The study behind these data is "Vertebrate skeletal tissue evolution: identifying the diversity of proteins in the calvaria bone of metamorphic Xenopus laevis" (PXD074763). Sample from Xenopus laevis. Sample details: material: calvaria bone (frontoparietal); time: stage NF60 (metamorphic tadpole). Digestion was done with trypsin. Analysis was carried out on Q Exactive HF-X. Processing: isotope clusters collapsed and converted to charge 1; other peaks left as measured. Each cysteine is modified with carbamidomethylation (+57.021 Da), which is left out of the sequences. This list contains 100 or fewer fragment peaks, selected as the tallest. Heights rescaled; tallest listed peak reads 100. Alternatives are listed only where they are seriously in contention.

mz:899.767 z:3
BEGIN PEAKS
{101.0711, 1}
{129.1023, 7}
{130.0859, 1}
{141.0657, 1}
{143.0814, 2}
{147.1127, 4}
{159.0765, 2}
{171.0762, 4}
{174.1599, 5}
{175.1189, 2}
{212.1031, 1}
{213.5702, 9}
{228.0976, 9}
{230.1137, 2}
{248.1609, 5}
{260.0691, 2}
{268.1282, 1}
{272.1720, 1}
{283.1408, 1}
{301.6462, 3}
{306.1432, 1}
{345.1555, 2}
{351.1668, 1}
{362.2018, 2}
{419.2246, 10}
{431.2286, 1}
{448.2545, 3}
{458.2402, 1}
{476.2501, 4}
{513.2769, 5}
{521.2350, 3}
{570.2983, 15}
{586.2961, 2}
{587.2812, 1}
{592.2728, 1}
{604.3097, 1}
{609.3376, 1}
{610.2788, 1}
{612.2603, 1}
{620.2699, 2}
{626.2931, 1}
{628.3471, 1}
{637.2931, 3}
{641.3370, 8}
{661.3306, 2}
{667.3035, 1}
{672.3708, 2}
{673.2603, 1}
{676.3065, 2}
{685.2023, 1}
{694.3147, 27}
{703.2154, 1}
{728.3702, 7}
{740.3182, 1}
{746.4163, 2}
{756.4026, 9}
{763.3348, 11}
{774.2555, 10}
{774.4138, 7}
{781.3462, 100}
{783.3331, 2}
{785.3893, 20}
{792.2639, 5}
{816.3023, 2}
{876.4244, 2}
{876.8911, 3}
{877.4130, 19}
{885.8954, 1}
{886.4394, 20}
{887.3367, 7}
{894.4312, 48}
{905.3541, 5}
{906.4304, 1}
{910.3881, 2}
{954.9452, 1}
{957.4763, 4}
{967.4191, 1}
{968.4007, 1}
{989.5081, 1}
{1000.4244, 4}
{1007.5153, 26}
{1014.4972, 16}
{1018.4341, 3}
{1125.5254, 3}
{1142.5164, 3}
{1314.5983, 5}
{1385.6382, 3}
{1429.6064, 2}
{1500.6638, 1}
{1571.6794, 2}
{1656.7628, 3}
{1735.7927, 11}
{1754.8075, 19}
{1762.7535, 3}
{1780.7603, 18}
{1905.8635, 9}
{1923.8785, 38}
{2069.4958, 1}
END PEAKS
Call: GFTGLQGLP[Oxidation]GPP[Oxidation]GTAGDQGATGSAGPSGPR, moderate
Observed mass: 2696.279 Da
Matched peaks: 175.1189 y1, 272.1720 y2, 513.2769 y5, 570.2983 y6, 641.3370 y7, 728.3702 y8, 785.3893 y9, 886.4394 y10, 957.4763 y11, 1014.4972 y12, 1314.5983 y15, 1385.6382 y16, 1656.7628 y19, 877.4130 y20++, 1923.8785 y22, 306.1432 b3, 476.2501 b5, 604.3097 b6, 661.3306 b7, 774.4138 b8, 1125.5254 y13-NH3, 1735.7927 y20-H2O, 1905.8635 y22-H2O, 345.1555 b4-H2O, 458.2402 b5-H2O, 586.2961 b6-H2O, 587.2812 b6-NH3, 756.4026 b8-H2O, 448.2545 a5, 746.4163 a8, 212.1031 int(GTA-H2O), 230.1137 int(GTA), 268.1282 int(P[Oxidation]GP), 101.0711 Q immonium